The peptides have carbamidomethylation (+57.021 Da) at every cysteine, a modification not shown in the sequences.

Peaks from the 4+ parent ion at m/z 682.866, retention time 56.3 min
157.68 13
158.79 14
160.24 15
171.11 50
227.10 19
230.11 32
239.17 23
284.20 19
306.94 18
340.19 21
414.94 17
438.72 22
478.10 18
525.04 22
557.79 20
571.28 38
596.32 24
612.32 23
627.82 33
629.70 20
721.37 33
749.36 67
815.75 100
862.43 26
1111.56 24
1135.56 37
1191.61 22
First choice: VAIPELDAKMNELLTQQLTDETKK, 0.60
What each peak is: 171.11 b2 | 284.20 b3 | 340.19 int IPE | 596.32 y10^2 | 721.37 y6 | 815.75 y21^3 | 1191.61 y10

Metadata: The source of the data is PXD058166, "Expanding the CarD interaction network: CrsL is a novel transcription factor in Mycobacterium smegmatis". This one is from Mycolicibacterium smegmatis. Digested with trypsin. Acquisition: HCD on Orbitrap Fusion Lumos.